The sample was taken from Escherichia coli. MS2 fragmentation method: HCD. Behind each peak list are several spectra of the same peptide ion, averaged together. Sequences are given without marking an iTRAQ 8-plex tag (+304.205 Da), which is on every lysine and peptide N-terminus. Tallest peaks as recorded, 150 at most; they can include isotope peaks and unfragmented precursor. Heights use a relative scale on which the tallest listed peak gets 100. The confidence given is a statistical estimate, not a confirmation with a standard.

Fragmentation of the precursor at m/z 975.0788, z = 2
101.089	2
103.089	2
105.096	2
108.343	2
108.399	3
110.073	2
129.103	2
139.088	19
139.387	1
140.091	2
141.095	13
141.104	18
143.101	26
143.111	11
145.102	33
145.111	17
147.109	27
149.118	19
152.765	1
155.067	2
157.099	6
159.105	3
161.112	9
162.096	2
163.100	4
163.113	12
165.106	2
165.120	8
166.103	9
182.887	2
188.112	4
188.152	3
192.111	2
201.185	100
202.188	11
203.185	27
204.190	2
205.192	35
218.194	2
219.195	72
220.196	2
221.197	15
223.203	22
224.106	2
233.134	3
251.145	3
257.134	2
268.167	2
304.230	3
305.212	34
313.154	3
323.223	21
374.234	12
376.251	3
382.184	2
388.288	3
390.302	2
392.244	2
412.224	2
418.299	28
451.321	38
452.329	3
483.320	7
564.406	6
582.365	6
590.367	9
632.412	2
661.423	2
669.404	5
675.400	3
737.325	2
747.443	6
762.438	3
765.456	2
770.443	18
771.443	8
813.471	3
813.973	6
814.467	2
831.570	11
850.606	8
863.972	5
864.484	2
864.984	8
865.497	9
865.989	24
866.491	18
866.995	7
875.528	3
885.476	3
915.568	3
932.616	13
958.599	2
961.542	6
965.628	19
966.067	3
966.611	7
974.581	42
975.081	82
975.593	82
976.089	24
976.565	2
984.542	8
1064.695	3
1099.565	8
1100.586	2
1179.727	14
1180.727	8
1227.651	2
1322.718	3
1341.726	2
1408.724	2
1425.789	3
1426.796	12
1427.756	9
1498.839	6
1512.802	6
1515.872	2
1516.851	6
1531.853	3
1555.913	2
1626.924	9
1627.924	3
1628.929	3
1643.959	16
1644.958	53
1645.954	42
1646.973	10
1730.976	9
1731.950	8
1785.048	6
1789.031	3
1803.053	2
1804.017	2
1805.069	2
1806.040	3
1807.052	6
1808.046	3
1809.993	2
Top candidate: LKDVDTSMK
Chance of being right: 0.99
Modified residues: only the fixed ones | Intensity explained: 29% | Taxon: Escherichia coli | Order not shown by the fragments: none
Explained peaks: 975.081 is p^2, 975.593 is p^2 iso1, 451.321 is y1, 305.212 is tag ion, 418.299 is b1, 976.089 is p^2 iso2, 965.628 is b3, 770.443 is y4, 1179.727 is b5, 590.367 is b5^2, 850.606 is b2, 1180.727 is b5 iso1, 771.443 is y4 iso1, 1099.565 is y7, 984.542 is y6, 582.365 is y2, 1498.839 is b8, 669.404 is y3, 452.329 is y1 iso1, 885.476 is y5, 1531.853 is y8, 966.067 is p-H2O^2, 1064.695 is b4, 675.400 is b7-H2O^2, 1100.586 is y7 iso1, 390.302 is a1